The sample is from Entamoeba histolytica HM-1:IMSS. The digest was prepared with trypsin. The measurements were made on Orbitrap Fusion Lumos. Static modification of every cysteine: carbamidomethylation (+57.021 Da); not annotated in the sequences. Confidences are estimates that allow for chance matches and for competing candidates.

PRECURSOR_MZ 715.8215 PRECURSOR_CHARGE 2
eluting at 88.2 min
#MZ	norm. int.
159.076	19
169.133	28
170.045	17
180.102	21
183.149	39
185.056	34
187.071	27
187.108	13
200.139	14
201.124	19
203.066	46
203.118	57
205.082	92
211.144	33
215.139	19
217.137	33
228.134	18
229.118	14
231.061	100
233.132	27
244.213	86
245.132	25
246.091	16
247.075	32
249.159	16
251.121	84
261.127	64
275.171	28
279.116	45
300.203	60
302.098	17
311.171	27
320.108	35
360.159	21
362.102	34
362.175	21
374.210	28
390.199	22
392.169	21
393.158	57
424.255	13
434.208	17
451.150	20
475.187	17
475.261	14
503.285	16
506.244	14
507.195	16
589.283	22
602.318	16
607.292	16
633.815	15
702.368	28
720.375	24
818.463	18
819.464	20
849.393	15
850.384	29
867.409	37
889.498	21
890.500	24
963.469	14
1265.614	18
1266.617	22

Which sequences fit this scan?
FMNLTLM(+15.99)LMDDA, 0.99

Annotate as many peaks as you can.
205.082 [y2] | 251.121 [a2] | 393.158 [b3] | 279.116 [b2] | 867.409 [b7] | 320.108 [y3] | 362.102 [MDD internal] | 850.384 [b7-NH3] | 702.368 [b6-H2O] | 374.210 [LM(+15.99)L internal] | 187.071 [y2-H2O] | 720.375 [b6] | 589.283 [b5-H2O] | 362.175 [TLM(+15.99) internal] | 360.159 [LMD internal] | 392.169 [M(+15.99)LM internal] | 451.150 [y4] | 302.098 [y3-H2O] | 475.187 [LMDD internal] | 507.195 [M(+15.99)LMD internal] | 607.292 [b5] | 849.393 [b7-H2O] | 506.244 [b4] | 475.261 [LTLM(+15.99) internal] | 963.469 [b8-NH3]

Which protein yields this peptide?
Grainin 1 (EHI_167300, C4MAF9), residues 204 to 215.

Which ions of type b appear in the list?
b2, b3, b4, b5, b6 and b7.